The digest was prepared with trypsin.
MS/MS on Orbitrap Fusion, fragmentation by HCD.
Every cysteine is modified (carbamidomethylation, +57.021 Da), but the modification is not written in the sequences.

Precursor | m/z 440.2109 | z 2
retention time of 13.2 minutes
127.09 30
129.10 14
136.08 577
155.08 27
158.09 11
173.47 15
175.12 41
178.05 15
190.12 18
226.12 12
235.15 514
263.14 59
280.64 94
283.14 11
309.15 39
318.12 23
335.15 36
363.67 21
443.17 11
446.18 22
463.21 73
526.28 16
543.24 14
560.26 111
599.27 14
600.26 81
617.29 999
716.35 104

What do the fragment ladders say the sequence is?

In neutral form, the 2+ precursor at m/z 440.2109 has a mass of 878.407 Da.

Beginning at water plus a proton (19.018), read the y ions from the C-terminus:
y1 175.12: +156.10 = R
y2 335.15: +160.03 = C(+57.02)
y3 463.21: +128.06 = Q
y4 560.26: +97.05 = P
y5 617.29: +57.03 = G
y6 716.35: +99.06 = V
From the final y ion to the whole peptide (MH+): 163.06 = Y

The peptide that matches is YVGPQCR, with a calculated mass of 878.407 Da.

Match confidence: confident, 99%
Assigned peaks: internal GP-CO at 127.09, imm Y at 136.08, internal GP at 155.08, y1-NH3 at 158.09, y1 at 175.12, internal PQ at 226.12, a2 at 235.15, b2 at 263.14, y4++ at 280.64, internal GPQ at 283.14, y5++ at 309.15, y2-NH3 at 318.12, y2 at 335.15, internal GPQC at 443.17, y3-NH3 at 446.18, y3 at 463.21, y4-NH3 at 543.24, y4 at 560.26, y5-NH3 at 600.26, y5 at 617.29, y6 at 716.35